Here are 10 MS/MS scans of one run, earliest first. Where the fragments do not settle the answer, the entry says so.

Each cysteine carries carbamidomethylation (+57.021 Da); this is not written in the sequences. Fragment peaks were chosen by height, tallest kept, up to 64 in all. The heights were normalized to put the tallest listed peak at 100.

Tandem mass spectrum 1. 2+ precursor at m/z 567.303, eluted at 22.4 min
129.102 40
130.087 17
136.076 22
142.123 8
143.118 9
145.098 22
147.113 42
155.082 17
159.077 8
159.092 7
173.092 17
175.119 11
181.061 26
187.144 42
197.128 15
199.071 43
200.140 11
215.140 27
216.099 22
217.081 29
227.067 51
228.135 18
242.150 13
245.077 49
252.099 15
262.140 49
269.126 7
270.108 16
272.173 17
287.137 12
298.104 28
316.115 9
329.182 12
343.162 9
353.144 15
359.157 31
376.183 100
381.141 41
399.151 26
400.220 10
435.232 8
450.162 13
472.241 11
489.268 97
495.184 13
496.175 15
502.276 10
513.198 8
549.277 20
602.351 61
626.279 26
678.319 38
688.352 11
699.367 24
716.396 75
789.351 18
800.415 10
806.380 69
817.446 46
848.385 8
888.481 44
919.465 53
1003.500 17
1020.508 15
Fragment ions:
175.119,y1 +R
272.173,y2 +P
435.232,y3 +Y
549.277,y4 +N
678.319,y5 +E
806.380,y6 +Q
919.465,y7 +I
1020.508,y8 +T
215.140,b2 +LT
699.367,b6
789.351,y6-NH3
197.128,b2-H2O
187.144,a2
472.241,internal TIQE
136.076,Imm-Y
Sequence: LTIQENYPR, 99%
Modifications: none
Share of listed intensity explained: 23%
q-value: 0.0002
Neutral mass: 1132.591 Da

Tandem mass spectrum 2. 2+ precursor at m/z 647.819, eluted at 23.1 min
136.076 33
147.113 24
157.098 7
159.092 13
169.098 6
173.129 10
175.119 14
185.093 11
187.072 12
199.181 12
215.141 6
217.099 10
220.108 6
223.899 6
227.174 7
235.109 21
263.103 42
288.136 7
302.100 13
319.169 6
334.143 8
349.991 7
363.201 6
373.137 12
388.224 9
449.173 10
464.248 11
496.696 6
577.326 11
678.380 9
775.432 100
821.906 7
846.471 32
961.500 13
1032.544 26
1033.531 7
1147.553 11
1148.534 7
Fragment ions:
175.119,y1 +R
363.201,y3 +TS
464.248,y4 +T
577.326,y5 +I
678.380,y6 +T
775.432,y7 +P
388.224,y7++
846.471,y8 +A
961.500,y9 +D
1032.544,y10 +A
1147.553,y11 +D
263.103,b2 +FD
334.143,b3 +A
449.173,b4 +D
235.109,a2
169.098,internal AP
187.072,internal DA
215.141,internal TI
302.100,internal DAD
373.137,internal DADA
Sequence: FDADAPTITTSR, 99%
Modifications: none
Share of listed intensity explained: 67%
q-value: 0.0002
Neutral mass: 1293.623 Da

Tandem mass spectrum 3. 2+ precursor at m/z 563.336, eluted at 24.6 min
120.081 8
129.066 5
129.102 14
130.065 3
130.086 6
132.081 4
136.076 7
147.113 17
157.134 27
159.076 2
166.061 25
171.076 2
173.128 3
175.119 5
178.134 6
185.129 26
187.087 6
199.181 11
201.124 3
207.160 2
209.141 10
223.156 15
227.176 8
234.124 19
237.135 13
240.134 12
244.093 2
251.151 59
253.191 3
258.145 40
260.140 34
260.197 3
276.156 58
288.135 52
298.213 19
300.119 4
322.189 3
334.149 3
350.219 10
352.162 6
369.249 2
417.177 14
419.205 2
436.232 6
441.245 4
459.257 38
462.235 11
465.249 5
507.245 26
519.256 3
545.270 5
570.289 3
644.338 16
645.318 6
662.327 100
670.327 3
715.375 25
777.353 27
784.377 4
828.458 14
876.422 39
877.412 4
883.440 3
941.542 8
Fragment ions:
147.113,y1 +K
459.257,y5
644.338,y7 +GQ
715.375,y8 +A
828.458,y9 +L
941.542,y10 +L
185.129,b2 +AI
298.213,b3 +L
129.102,y1-H2O
130.086,y1-NH3
441.245,y5-H2O
570.289,y6-NH3
157.134,a2
Sequence: AILLAGQPGTGK, 99%
Modifications: none
Share of listed intensity explained: 24%
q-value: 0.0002
Neutral mass: 1124.657 Da
Likely co-fragmented peptide: LHVDPENFR [z=2] - y1 175.119, b2 251.151, y2 322.189, b3 350.219, y3 436.232, b4 465.249, y5 662.327, y6 777.353, y7 876.422

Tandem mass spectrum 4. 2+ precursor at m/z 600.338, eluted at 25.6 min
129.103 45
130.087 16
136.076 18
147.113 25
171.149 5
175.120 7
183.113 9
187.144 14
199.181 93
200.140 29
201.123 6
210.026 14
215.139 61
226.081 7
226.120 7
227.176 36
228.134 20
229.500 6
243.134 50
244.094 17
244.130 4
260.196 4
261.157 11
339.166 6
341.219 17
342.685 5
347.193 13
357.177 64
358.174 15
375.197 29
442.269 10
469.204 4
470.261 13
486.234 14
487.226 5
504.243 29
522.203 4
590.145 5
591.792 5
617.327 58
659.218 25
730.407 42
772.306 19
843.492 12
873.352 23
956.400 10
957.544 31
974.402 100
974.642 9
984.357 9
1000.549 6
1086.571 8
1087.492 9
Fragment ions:
147.113,y1 +K
261.157,y2 +N
375.197,y3 +N
504.243,y4 +E
617.327,y5 +I
730.407,y6 +I
843.492,y7 +L
957.544,y8 +N
1086.571,y9 +E
243.134,b2 +IE
357.177,b3 +N
470.261,b4 +L
129.103,y1-H2O
130.087,y1-NH3
244.130,y2-NH3
358.174,y3-NH3
486.234,y4-H2O
339.166,b3-H2O
215.139,a2
442.269,a4
199.181,internal LI-CO
200.140,internal NL-CO
226.081,internal EN-H2O
227.176,internal LI
228.134,internal NL
244.094,internal EN
341.219,internal NLI
Sequence: IENLIIENNK, 99%
Modifications: none
Share of listed intensity explained: 69%
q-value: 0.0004
Neutral mass: 1198.661 Da

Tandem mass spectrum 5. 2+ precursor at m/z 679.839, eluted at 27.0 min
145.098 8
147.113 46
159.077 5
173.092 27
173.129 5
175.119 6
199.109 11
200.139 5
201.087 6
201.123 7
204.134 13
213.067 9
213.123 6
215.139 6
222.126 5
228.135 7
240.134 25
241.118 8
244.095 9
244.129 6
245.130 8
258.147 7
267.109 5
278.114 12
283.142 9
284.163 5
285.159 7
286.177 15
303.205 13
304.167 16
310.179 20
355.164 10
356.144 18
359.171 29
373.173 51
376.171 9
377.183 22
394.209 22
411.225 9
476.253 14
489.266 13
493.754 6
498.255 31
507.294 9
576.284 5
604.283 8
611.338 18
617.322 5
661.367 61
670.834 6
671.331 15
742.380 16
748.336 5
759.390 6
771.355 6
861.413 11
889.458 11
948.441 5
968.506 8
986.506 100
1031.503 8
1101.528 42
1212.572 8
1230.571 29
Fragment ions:
147.113,y1 +K
310.179,y2 +Y
411.225,y3 +T
498.255,y4 +S
611.338,y5 +L
742.380,y6 +M
889.458,y7 +F
986.506,y8 +P
493.754,y8++
1101.528,y9 +D
1230.571,y10 +E
258.147,b2 +KE
373.173,b3 +D
748.336,b6 +PFM
861.413,b7 +L
948.441,b8 +S
1212.572,b10 +TY
968.506,y8-H2O
240.134,b2-H2O
241.118,b2-NH3
355.164,b3-H2O
356.144,b3-NH3
1031.503,b9-H2O
670.834,precursor-H2O++
671.331,precursor-NH3++
173.129,internal LS-CO
201.123,internal LS
245.130,internal PF
376.171,internal PFM
576.284,internal PFMLS
Sequence: KEDPFMLSTYK, 99%
Modifications: none
Share of listed intensity explained: 57%
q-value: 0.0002
Neutral mass: 1357.663 Da

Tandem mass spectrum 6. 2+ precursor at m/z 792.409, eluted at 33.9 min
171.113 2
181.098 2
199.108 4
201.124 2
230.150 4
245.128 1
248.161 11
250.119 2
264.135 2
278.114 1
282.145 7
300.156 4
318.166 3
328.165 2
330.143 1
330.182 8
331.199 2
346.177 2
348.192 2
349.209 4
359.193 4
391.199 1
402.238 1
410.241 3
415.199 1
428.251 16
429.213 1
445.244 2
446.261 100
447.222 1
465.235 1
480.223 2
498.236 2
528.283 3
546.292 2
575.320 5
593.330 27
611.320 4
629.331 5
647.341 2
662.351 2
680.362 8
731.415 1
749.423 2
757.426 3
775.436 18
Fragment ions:
278.114,b2 +NY
391.199,b3 +L
250.119,a2
Sequence: NYLQLSFDTIQNK, 60%
Neutral mass: 1582.803 Da

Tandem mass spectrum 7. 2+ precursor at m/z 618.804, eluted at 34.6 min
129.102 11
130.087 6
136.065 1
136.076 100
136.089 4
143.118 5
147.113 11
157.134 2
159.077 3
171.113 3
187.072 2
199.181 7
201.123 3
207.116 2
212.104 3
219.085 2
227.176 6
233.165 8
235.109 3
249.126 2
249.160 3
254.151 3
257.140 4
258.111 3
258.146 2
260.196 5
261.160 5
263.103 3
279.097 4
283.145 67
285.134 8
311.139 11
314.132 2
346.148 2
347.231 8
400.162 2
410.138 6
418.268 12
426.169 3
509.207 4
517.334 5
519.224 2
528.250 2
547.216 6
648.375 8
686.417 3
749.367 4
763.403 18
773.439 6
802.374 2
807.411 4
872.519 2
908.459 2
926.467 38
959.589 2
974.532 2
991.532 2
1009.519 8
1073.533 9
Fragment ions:
147.113,y1 +K
260.196,y2 +L
347.231,y3 +S
418.268,y4 +A
517.334,y5 +V
648.375,y6 +M
763.403,y7 +D
926.467,y8 +Y
1073.533,y9 +F
311.139,b2 +YF
129.102,y1-H2O
130.087,y1-NH3
908.459,y8-H2O
283.145,a2
143.118,internal VA-CO
159.077,internal AS
171.113,internal VA
201.123,internal SL
258.146,internal VAS
279.097,internal YD
410.138,internal YDM
426.169,internal FYD
509.207,internal YDMV
136.076,Imm-Y
Sequence: YFYDMVASLK, 99%
Modifications: none
Share of listed intensity explained: 74%
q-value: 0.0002
Neutral mass: 1235.593 Da

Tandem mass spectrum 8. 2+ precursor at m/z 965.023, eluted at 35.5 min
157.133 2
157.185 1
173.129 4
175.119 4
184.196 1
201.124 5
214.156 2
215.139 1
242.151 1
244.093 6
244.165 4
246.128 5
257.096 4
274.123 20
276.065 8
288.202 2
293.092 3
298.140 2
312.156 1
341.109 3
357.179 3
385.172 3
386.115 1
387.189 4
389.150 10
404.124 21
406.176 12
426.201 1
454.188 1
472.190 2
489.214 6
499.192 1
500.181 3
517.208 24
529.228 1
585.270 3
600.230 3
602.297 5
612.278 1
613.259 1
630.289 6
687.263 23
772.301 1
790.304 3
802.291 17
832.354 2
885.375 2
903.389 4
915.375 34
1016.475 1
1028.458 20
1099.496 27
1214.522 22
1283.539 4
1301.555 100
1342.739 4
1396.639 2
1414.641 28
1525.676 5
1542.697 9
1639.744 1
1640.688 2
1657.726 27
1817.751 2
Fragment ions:
244.165,y2 +PK
1342.739,y12
201.124,b2 +TV
173.129,a2
Sequence: TVITGDPNLNIDYIGVPK, 60%
Neutral mass: 1928.031 Da

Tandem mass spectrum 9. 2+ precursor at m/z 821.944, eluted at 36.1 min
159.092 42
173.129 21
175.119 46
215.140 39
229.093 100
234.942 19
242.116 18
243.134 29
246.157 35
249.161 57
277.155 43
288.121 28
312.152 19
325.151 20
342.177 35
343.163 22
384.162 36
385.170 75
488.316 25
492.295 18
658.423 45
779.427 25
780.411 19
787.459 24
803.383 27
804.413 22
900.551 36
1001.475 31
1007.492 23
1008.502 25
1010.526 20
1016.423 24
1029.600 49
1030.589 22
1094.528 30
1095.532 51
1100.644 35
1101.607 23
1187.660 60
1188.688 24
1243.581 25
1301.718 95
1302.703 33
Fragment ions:
175.119,y1 +R
488.316,y4 +ISL
658.423,y6 +GI
787.459,y7 +E
900.551,y8 +I
1029.600,y9 +E
1100.644,y10 +A
1187.660,y11 +S
1301.718,y12 +N
229.093,b2 +NN
342.177,b3 +L
325.151,b3-NH3
288.121,internal SAE
Sequence: NNLNSAEIEGIISLR, 99%
Modifications: none
Share of listed intensity explained: 40%
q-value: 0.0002
Neutral mass: 1641.873 Da

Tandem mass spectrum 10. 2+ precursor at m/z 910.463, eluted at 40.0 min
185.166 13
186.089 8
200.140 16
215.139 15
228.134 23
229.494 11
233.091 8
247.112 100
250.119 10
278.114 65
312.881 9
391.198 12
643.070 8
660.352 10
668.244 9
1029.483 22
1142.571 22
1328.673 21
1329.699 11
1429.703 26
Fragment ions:
1029.483,y8
1142.571,y9 +I
1328.673,y11 +SV
1429.703,y12 +T
278.114,b2 +YN
391.198,b3 +I
250.119,a2
200.140,internal NI-CO
215.139,internal IT
228.134,internal NI
Sequence: YNITSVIFNDYTEIK, 90%
Modifications: none
Share of listed intensity explained: 55%
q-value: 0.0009
Neutral mass: 1818.911 Da

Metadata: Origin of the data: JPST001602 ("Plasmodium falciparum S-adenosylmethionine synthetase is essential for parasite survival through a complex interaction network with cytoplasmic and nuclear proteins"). The sample: organism: Plasmodium falciparum; strain: NF54; extract: streptavidin pull-down of biotinylated proteins; method: nanoLC-MS/MS Orbitrap Exploris 480 DDA positive mode. Protein digestion was performed with trypsin. Fragmentation was carried out by HCD.